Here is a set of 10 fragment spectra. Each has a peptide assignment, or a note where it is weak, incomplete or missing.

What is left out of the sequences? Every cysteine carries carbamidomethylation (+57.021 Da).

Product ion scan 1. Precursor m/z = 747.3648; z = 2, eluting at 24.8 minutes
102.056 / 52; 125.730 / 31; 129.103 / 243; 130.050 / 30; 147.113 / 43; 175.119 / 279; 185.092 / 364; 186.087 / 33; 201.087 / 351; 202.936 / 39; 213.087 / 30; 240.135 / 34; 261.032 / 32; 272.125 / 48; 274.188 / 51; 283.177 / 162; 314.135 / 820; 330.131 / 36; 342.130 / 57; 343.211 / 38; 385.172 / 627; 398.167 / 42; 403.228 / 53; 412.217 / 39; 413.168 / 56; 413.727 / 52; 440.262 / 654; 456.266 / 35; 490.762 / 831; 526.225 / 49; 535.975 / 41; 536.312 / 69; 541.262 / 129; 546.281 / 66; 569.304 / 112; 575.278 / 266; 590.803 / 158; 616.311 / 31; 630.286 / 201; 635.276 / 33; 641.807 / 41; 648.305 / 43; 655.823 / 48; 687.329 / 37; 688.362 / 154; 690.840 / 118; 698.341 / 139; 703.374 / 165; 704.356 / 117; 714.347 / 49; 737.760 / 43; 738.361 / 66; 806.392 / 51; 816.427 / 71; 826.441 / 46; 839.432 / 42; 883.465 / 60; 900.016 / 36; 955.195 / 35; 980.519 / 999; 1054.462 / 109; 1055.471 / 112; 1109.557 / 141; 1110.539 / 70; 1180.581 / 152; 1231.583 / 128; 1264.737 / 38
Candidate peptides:
1. (ac)-AAEAEPGKEEPPAR, 0.99
Interpreted peaks: 175.119 -> y1 +R, 343.211 -> y3 +PA, 440.262 -> y4 +P, 569.304 -> y5 +E, 698.341 -> y6 +E, 826.441 -> y7 +K, 413.727 -> y7^2, 883.465 -> y8 +G, 980.519 -> y9 +P, 490.762 -> y9^2, 1109.557 -> y10 +E, 590.803 -> y11^2 +A, 690.840 -> y13^2 +AE, 185.092 -> b2 +(ac)-AA, 314.135 -> b3 +E, 385.172 -> b4 +A, 1054.462 -> b10, 546.281 -> y10-H2O^2, 738.361 -> p-H2O^2, 201.087 -> int. AE, 272.125 -> int. AEA, 283.177 -> int. PGK, 330.131 -> int. EAE, 412.217 -> int. EPGK, 541.262 -> int. PGKEE, 102.056 -> immonium E, 1055.471 -> b10 isotope

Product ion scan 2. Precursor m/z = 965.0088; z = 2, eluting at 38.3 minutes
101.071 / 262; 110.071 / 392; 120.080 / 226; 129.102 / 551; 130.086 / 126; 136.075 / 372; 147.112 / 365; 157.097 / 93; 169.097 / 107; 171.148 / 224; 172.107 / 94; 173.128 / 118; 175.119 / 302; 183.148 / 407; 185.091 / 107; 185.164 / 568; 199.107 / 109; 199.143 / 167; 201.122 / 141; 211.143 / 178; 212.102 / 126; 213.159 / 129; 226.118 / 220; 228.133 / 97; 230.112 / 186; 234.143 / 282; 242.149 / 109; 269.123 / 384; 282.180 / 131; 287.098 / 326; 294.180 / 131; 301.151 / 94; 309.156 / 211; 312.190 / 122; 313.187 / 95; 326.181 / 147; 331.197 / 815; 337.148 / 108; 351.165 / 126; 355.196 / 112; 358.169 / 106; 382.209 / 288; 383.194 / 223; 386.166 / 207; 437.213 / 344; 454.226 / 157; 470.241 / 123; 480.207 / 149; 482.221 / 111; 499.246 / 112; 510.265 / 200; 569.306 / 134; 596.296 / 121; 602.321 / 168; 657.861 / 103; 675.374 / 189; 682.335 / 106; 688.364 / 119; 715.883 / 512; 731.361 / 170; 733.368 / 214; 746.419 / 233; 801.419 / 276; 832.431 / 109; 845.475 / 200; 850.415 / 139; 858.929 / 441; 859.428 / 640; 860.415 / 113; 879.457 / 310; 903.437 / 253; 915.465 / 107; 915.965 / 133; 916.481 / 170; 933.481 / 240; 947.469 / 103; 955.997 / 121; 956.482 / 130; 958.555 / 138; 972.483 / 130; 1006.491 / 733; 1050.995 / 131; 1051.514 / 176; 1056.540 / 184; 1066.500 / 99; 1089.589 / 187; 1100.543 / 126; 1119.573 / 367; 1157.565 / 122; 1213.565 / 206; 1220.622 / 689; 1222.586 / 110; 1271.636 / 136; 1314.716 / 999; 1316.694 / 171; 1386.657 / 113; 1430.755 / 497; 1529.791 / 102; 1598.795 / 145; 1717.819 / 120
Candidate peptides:
1. VIN(deam)GNPITIFQERDPSK, 0.95
Interpreted peaks: 147.112 -> y1 +K, 234.143 -> y2 +S, 331.197 -> y3 +P, 602.321 -> y5 +RD, 731.361 -> y6 +E, 859.428 -> y7 +Q, 1006.491 -> y8 +F, 1119.573 -> y9 +I, 1220.622 -> y10 +T, 1430.755 -> y12 +PI, 715.883 -> y12^2, 801.419 -> y14^2 +GN, 858.929 -> y15^2 +N(deam), 915.465 -> y16^2 +I, 213.159 -> b2 +VI, 499.246 -> b5 +N(deam)GN, 596.296 -> b6 +P, 1598.795 -> b14, 129.102 -> y1-H2O, 130.086 -> y1-NH3, 313.187 -> y3-H2O, 1316.694 -> y11-NH3, 850.415 -> y15-NH3^2, 482.221 -> b5-NH3, 185.164 -> a2, 955.997 -> p-H2O^2, 956.482 -> p-NH3^2, 269.123 -> int. GNP, 287.098 -> int. N(deam)GN, 294.180 -> int. PIT-H2O, 312.190 -> int. PIT, 382.209 -> int. GNPI, 101.071 -> immonium Q, 120.080 -> immonium F, 915.965 -> y16^2 isotope

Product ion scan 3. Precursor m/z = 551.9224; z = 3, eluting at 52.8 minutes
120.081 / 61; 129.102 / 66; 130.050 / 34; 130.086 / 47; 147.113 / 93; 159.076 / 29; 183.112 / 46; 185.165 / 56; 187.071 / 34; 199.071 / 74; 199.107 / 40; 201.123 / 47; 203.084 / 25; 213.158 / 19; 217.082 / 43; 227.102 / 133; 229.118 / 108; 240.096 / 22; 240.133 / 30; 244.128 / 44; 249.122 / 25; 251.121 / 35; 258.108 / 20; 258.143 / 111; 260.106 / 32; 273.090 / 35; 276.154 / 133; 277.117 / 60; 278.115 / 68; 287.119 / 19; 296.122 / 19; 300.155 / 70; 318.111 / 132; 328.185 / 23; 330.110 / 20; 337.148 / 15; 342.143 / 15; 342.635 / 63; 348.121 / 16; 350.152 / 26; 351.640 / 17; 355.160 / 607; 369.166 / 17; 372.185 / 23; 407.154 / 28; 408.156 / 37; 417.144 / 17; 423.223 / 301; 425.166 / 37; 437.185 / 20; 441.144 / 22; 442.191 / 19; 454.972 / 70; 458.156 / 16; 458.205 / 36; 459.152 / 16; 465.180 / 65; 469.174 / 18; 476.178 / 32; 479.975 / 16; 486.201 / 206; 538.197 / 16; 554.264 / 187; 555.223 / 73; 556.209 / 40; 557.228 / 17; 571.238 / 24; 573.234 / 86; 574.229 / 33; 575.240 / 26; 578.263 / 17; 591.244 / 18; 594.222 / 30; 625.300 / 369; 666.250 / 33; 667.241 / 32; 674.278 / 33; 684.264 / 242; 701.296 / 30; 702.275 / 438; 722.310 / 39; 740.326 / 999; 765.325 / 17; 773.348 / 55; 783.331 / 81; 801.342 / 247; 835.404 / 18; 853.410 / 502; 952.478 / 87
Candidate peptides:
1. PEQMSQ(deam)VLDAMFEK, 0.99
Interpreted peaks: 147.113 -> y1 +K, 276.154 -> y2 +E, 423.223 -> y3 +F, 554.264 -> y4 +M, 625.300 -> y5 +A, 740.326 -> y6 +D, 853.410 -> y7 +L, 952.478 -> y8 +V, 227.102 -> b2 +PE, 355.160 -> b3 +Q, 486.201 -> b4 +M, 573.234 -> b5 +S, 702.275 -> b6 +Q(deam), 801.342 -> b7 +V, 129.102 -> y1-H2O, 130.086 -> y1-NH3, 258.143 -> y2-H2O, 722.310 -> y6-H2O, 835.404 -> y7-H2O, 337.148 -> b3-H2O, 469.174 -> b4-NH3, 555.223 -> b5-H2O, 556.209 -> b5-NH3, 684.264 -> b6-H2O, 783.331 -> b7-H2O, 199.107 -> a2, 458.205 -> a4, 674.278 -> a6, 773.348 -> a7, 159.076 -> int. DA-CO, 185.165 -> int. VL-CO, 187.071 -> int. DA, 199.071 -> int. SQ(deam)-H2O, 201.123 -> int. Q(deam)V-CO, 203.084 -> int. AM, 213.158 -> int. VL, 217.082 -> int. SQ(deam), 229.118 -> int. Q(deam)V, 240.096 -> int. EQ-H2O, 249.122 -> int. FE-CO, 258.108 -> int. EQ, 260.106 -> int. QM, 277.117 -> int. FE, 300.155 -> int. LDA, 318.111 -> int. DAM, 328.185 -> int. VLD, 330.110 -> int. MSQ(deam)-H2O, 348.121 -> int. MSQ(deam), 350.152 -> int. AMF, 408.156 -> int. MFE, 465.180 -> int. DAMF, 476.178 -> int. EQMS, 120.081 -> immonium F

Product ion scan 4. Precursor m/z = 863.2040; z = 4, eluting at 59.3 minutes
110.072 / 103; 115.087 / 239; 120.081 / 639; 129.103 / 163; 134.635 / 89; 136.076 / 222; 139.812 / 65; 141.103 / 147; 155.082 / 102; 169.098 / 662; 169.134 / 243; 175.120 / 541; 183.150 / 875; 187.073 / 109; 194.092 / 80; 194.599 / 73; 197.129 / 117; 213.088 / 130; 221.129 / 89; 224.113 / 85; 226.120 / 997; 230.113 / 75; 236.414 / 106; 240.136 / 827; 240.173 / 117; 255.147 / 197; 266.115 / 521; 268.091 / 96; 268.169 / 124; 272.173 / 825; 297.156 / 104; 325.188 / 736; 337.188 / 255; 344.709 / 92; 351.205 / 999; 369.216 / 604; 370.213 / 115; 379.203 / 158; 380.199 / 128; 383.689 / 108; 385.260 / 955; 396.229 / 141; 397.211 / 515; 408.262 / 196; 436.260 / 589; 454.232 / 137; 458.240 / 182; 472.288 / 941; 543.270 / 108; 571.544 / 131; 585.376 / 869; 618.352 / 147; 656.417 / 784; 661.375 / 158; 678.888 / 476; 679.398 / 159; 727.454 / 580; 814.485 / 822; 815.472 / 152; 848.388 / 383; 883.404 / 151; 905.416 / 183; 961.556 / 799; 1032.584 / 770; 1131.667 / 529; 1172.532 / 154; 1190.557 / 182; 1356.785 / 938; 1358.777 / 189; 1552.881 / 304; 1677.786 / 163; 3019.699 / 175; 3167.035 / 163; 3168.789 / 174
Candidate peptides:
1. EGPIGPPGPQGEQGVEGAPAAPVPQVAFSAALSLPR selected as M+1, 0.50
2. EGPIGPPGPQGEQ(deam)GVEGAPAAPVPQVAFSAALSLPR, 0.20
3. EGPIGPPGPQ(deam)GEQGVEGAPAAPVPQVAFSAALSLPR, 0.20
Interpreted peaks, assuming the first: 175.120 -> y1 +R, 272.173 -> y2 +P, 385.260 -> y3 +L, 472.288 -> y4 +S, 585.376 -> y5 +L, 656.417 -> y6 +A, 727.454 -> y7 +A, 814.485 -> y8 +S, 961.556 -> y9 +F, 1032.584 -> y10 +A, 1131.667 -> y11 +V, 1356.785 -> y13 +PQ, 678.888 -> y13^2, 1552.881 -> y15 +PV, 187.073 -> b2 +EG, 397.211 -> b4 +PI, 454.232 -> b5 +G, 255.147 -> y2-NH3, 266.115 -> b3-H2O, 379.203 -> b4-H2O, 369.216 -> a4, 141.103 -> int. AP-CO, 155.082 -> int. GP, 169.098 -> int. AP, 169.134 -> int. PV-CO, 197.129 -> int. PV, 226.120 -> int. PQ, 230.113 -> int. SAA, 240.136 -> int. APA, 268.169 -> int. GPI, 297.156 -> int. GAPA, 325.188 -> int. VPQ, 337.188 -> int. PAAP, 380.199 -> int. PGPQ, 396.229 -> int. PQVA, 436.260 -> int. PAAPV, 120.081 -> immonium F

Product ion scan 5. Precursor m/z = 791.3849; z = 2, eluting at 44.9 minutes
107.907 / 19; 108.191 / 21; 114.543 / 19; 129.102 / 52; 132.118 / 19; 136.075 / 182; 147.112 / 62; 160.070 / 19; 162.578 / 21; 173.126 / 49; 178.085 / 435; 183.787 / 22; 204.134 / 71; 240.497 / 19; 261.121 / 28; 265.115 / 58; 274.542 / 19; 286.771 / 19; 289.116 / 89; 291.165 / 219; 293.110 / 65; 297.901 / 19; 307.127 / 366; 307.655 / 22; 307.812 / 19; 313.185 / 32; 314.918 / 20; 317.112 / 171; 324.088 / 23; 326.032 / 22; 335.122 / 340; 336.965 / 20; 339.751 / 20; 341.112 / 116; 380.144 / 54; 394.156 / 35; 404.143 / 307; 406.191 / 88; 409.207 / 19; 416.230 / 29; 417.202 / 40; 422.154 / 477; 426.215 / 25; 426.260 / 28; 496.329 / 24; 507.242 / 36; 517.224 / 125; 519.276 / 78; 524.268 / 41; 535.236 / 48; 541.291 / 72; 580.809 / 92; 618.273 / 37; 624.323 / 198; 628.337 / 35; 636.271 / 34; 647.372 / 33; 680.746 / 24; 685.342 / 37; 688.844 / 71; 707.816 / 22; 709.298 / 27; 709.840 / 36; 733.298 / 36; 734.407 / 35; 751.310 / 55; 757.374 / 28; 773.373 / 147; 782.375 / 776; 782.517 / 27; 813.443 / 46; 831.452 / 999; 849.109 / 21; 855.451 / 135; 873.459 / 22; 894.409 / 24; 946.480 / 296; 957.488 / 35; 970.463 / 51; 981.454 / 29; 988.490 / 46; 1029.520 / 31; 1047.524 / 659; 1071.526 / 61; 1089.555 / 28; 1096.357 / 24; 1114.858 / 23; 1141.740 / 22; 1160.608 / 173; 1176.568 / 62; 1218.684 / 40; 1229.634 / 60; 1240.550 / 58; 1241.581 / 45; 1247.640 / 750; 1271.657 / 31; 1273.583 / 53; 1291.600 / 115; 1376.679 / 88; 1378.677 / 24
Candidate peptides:
1. (ac)-YESLTDPSKLDSGK, 0.99
Interpreted peaks: 147.112 -> y1 +K, 204.134 -> y2 +G, 291.165 -> y3 +S, 406.191 -> y4 +D, 519.276 -> y5 +L, 647.372 -> y6 +K, 734.407 -> y7 +S, 831.452 -> y8 +P, 416.230 -> y8^2, 946.480 -> y9 +D, 1047.524 -> y10 +T, 524.268 -> y10^2, 1160.608 -> y11 +L, 580.809 -> y11^2, 1247.640 -> y12 +S, 624.323 -> y12^2, 1376.679 -> y13 +E, 688.844 -> y13^2, 335.122 -> b2 +(ac)-YE, 422.154 -> b3 +S, 535.236 -> b4 +L, 751.310 -> b6 +TD, 1176.568 -> b10, 1291.600 -> b11 +D, 129.102 -> y1-H2O, 813.443 -> y8-H2O, 1029.520 -> y10-H2O, 1229.634 -> y12-H2O, 317.112 -> b2-H2O, 404.143 -> b3-H2O, 517.224 -> b4-H2O, 618.273 -> b5-H2O, 733.298 -> b6-H2O, 1273.583 -> b11-H2O, 178.085 -> a1, 307.127 -> a2, 394.156 -> a3, 507.242 -> a4, 782.375 -> p-H2O^2, 313.185 -> int. PSK, 541.291 -> int. PSKLD, 136.075 -> immonium Y

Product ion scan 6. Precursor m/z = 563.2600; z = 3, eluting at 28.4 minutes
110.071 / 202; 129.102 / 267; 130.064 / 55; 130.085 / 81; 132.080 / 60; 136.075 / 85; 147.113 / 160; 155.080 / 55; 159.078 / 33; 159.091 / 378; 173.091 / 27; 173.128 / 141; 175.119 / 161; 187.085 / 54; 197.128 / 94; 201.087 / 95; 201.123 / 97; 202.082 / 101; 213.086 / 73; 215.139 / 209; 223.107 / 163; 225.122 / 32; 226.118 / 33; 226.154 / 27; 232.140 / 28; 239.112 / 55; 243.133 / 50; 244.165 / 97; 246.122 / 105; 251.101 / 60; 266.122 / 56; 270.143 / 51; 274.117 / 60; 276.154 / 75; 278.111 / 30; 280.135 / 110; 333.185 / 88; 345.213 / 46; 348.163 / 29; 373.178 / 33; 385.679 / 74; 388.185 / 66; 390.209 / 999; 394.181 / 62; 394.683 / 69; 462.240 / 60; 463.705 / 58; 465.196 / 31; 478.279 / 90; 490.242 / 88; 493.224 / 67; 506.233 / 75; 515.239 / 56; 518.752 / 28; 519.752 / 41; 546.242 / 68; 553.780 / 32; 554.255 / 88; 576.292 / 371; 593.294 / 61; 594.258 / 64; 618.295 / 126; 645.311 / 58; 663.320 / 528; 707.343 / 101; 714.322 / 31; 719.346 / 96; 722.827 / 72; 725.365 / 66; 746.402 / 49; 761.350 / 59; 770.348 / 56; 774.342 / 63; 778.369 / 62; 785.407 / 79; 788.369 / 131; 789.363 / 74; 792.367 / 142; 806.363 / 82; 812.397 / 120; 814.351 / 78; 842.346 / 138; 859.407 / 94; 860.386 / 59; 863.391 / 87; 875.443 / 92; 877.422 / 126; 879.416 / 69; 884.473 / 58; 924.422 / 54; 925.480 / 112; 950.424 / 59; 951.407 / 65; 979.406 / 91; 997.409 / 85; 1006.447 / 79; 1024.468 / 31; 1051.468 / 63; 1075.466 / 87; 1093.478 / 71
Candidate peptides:
1. ELAGHQTSAESWGTGR selected as M+1, 0.90
Interpreted peaks: 175.119 -> y1 +R, 232.140 -> y2 +G, 333.185 -> y3 +T, 390.209 -> y4 +G, 576.292 -> y5 +W, 663.320 -> y6 +S, 792.367 -> y7 +E, 863.391 -> y8 +A, 950.424 -> y9 +S, 1051.468 -> y10 +T, 722.827 -> y14^2, 243.133 -> b2 +EL, 1024.468 -> b10, 373.178 -> y4-NH3, 280.135 -> y5-NH3^2, 645.311 -> y6-H2O, 774.342 -> y7-H2O, 714.322 -> y14-NH3^2, 225.122 -> b2-H2O, 490.242 -> b5-H2O, 618.295 -> b6-H2O, 719.346 -> b7-H2O, 877.422 -> b9-H2O, 1006.447 -> b10-H2O, 1093.478 -> b11-H2O, 215.139 -> a2, 159.078 -> int. SA, 173.091 -> int. AE-CO, 201.087 -> int. AE, 246.122 -> int. SW-CO, 266.122 -> int. HQ, 274.117 -> int. SW, 388.185 -> int. QTSA, 394.181 -> int. AGHQ, 110.071 -> immonium H, 159.091 -> immonium W

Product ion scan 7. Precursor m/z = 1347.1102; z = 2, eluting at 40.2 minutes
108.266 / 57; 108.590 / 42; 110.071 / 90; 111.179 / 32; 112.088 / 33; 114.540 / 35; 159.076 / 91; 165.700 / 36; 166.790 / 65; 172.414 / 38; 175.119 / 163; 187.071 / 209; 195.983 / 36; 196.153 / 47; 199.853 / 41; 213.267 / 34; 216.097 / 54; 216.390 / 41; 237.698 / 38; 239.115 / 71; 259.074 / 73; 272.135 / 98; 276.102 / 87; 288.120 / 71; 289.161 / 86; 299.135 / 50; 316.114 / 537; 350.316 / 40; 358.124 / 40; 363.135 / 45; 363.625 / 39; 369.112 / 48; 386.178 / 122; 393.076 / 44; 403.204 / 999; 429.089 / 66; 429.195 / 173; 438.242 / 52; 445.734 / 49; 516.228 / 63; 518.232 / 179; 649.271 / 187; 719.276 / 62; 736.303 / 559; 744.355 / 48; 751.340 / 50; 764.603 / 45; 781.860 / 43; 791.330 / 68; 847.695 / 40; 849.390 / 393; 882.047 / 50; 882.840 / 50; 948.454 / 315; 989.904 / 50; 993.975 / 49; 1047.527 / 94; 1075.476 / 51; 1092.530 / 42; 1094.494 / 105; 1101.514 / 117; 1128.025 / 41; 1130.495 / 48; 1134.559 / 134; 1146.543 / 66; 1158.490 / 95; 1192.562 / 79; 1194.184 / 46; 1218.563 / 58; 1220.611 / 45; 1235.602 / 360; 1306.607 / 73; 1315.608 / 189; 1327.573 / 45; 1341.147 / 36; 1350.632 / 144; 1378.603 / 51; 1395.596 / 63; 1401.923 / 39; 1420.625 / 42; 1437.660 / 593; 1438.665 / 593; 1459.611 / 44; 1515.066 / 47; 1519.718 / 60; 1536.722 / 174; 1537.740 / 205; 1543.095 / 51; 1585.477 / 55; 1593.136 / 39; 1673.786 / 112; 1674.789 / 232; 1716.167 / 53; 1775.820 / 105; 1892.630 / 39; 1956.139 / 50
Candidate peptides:
1. DAELSQM(ox)QTHVSDTSVVLSMDNNR, 0.99
Interpreted peaks: 175.119 -> y1 +R, 289.161 -> y2 +N, 403.204 -> y3 +N, 518.232 -> y4 +D, 649.271 -> y5 +M, 736.303 -> y6 +S, 849.390 -> y7 +L, 948.454 -> y8 +V, 1047.527 -> y9 +V, 1134.559 -> y10 +S, 1235.602 -> y11 +T, 1350.632 -> y12 +D, 1437.660 -> y13 +S, 1536.722 -> y14 +V, 1673.786 -> y15 +H, 187.071 -> b2 +DA, 316.114 -> b3 +E, 429.195 -> b4 +L, 516.228 -> b5 +S, 791.330 -> b7 +QM(ox), 272.135 -> y2-NH3, 386.178 -> y3-NH3, 719.276 -> y6-NH3, 1420.625 -> y13-NH3, 1192.562 -> b11-CH4SO, 159.076 -> a2, 288.120 -> a3, 216.097 -> int. SQ, 239.115 -> int. TH, 276.102 -> int. QM(ox), 363.135 -> int. SQM(ox), 110.071 -> immonium H, 112.088 -> immonium R-NH3, 1438.665 -> y13 isotope

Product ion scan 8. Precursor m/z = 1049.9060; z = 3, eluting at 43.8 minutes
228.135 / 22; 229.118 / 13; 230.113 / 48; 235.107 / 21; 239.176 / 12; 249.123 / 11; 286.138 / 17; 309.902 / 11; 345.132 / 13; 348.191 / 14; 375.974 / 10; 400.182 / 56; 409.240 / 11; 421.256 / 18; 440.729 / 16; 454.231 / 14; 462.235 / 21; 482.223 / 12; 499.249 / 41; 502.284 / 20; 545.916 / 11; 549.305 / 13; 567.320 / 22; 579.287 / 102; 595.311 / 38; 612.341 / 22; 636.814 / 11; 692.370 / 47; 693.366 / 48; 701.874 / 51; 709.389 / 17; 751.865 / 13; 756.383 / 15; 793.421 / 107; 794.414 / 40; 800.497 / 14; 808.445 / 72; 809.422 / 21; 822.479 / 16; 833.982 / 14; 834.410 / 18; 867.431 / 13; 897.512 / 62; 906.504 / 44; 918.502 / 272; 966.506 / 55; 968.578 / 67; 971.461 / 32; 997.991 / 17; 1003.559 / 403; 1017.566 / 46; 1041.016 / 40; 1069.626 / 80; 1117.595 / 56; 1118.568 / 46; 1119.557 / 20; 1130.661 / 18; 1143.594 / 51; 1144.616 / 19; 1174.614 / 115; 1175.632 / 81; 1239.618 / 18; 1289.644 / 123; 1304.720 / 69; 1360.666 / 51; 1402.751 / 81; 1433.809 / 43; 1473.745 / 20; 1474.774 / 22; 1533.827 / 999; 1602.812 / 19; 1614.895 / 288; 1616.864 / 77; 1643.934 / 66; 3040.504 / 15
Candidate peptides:
1. (carb)-HGKFHGTVKAENGKLVINGNPITIFQER, 0.90
Interpreted peaks: 579.287 -> y4, 692.370 -> y5 +I, 793.421 -> y6 +T, 906.504 -> y7 +I, 1003.559 -> y8 +P, 502.284 -> y8^2, 1117.595 -> y9 +N, 1174.614 -> y10 +G, 454.231 -> b8^2

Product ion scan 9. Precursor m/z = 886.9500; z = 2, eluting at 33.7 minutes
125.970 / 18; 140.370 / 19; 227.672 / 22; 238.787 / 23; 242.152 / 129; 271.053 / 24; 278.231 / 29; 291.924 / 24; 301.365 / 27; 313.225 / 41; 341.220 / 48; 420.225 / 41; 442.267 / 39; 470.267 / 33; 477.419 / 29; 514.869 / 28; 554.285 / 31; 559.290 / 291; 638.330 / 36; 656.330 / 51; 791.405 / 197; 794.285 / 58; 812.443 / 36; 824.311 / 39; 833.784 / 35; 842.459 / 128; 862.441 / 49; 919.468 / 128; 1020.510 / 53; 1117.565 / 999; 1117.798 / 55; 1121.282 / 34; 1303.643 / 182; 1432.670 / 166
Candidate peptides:
1. AGLVEGEPTGAGGGSLSASR, 0.90
Interpreted peaks: 420.225 -> y4, 791.405 -> y9, 862.441 -> y10 +A, 919.468 -> y11 +G, 1020.510 -> y12 +T, 1117.565 -> y13 +P, 559.290 -> y13^2, 1303.643 -> y15 +GE, 1432.670 -> y16 +E, 242.152 -> b3 +AGL, 341.220 -> b4 +V, 470.267 -> b5 +E, 656.330 -> b7 +GE, 638.330 -> b7-H2O, 313.225 -> a4, 442.267 -> a5

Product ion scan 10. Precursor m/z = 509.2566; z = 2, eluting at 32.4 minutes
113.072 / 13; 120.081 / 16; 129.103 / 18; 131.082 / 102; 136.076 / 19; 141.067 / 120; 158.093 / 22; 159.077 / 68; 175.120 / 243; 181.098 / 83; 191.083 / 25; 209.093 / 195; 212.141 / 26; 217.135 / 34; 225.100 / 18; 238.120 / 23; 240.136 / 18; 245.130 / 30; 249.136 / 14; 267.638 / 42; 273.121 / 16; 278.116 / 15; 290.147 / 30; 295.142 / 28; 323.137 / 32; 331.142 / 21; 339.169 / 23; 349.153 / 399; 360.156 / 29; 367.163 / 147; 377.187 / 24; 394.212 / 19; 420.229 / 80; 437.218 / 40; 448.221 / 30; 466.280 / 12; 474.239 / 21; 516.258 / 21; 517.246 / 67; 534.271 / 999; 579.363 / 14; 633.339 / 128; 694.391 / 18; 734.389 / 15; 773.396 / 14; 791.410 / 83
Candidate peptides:
1. EPGTVPFDR, 0.99
Interpreted peaks: 175.120 -> y1 +R, 290.147 -> y2 +D, 437.218 -> y3 +F, 534.271 -> y4 +P, 267.638 -> y4^2, 633.339 -> y5 +V, 734.389 -> y6 +T, 791.410 -> y7 +G, 158.093 -> y1-NH3, 273.121 -> y2-NH3, 516.258 -> y4-H2O, 517.246 -> y4-NH3, 773.396 -> y7-H2O, 209.093 -> b2-H2O, 367.163 -> b4-H2O, 131.082 -> int. GT-CO, 141.067 -> int. GT-H2O, 159.077 -> int. GT, 217.135 -> int. PF-CO, 245.130 -> int. PF, 360.156 -> int. PFD, 120.081 -> immonium F

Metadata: organism=Homo sapiens. Precursor fragmentation: HCD.